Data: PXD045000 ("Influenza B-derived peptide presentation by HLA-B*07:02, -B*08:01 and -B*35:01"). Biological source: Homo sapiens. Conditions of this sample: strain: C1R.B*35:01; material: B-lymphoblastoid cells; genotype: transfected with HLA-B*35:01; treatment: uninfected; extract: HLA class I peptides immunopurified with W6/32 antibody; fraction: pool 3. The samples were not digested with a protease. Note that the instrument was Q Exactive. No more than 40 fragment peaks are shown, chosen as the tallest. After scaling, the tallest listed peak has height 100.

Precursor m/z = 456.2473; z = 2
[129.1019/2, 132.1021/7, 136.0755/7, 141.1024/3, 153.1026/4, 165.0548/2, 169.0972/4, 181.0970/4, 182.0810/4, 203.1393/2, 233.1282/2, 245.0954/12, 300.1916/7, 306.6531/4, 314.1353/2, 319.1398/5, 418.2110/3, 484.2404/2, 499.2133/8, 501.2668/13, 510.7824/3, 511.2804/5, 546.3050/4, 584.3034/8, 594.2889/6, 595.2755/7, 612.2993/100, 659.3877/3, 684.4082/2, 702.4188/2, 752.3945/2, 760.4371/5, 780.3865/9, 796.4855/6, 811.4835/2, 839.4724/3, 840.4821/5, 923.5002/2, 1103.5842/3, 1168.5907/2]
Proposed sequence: PLEASNPAL, 65%; else LPSEGQPAL, 20%
Matched peaks (best match):
[129.1019/2 = ?, 132.1021/7 = y1, 136.0755/7 = ?, 141.1024/3 = int. PA-28, 153.1026/4 = ?, 165.0548/2 = ?, 169.0972/4 = int. PA, 181.0970/4 = ?, 182.0810/4 = ?, 203.1393/2 = y2, 233.1282/2 = ?, 245.0954/12 = ?, 300.1916/7 = y3, 306.6531/4 = ?, 314.1353/2 = ?, 319.1398/5 = ?, 418.2110/3 = ?, 484.2404/2 = y5-17, 499.2133/8 = ?, 501.2668/13 = y5, 510.7824/3 = ?, 511.2804/5 = ?, 546.3050/4 = ?, 584.3034/8 = a6, 594.2889/6 = b6-18, 595.2755/7 = b6-17, 612.2993/100 = b6, 659.3877/3 = ?, 684.4082/2 = ?, 702.4188/2 = ?, 752.3945/2 = a8, 760.4371/5 = ?, 780.3865/9 = b8, 796.4855/6 = ?, 811.4835/2 = ?, 839.4724/3 = ?, 840.4821/5 = ?, 923.5002/2 = ?, 1103.5842/3 = ?, 1168.5907/2 = ?]
Probable co-eluting peptide: VPM[+15.9949]PYTLKVHY, 3+, precursor 455.24. Ions: y1 182.0810, y2 319.1398, y3 418.2110, y4 546.3050, y5 659.3877, y6 760.4371, y7 923.5002